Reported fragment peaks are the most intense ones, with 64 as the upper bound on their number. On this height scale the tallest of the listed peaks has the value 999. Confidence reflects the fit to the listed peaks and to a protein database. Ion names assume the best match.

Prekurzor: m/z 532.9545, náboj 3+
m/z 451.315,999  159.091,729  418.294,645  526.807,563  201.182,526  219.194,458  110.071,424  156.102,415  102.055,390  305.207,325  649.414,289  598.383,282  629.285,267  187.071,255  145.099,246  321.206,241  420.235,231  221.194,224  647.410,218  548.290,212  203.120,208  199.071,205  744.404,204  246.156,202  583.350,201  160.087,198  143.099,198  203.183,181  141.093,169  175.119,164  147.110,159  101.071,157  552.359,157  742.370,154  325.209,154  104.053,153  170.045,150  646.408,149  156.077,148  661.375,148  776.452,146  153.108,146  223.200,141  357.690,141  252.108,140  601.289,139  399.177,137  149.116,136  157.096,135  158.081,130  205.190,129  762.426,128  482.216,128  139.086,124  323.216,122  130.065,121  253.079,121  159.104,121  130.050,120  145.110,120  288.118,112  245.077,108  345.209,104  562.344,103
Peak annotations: 451.32 (y1 +K[iTRAQ8plex]) | 598.38 (y2 +F) | 482.22 (b4) | 629.29 (b5 +F) | 742.37 (b6 +I) | 203.12 (a2) | 601.29 (a5) | 101.07 (Imm-Q) | 102.06 (Imm-E) | 104.05 (Imm-M) | 110.07 (Imm-H)
Peptide: MVNHFIQEFK[iTRAQ8plex]
Reliability: 99%
Modifications: an iTRAQ 8-plex tag on K10; Molecular formula: C67[13C]7H113N18[15N]O18S; Monoisotopic mass: 1595.8437 Da; Mass error: -1.3 ppm; Matched intensity: 23%; Residues the ladder does not order: M1-H4, Q7-E8

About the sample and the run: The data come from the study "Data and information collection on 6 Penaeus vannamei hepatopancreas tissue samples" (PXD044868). Sample species: Penaeus vannamei. Experimental condition: material: hepatopancreas; treatment: white spot syndrome virus infection; time: 12 h post infection. Enzyme used for proteolysis: trypsin. The peptides were measured on Q Exactive HF.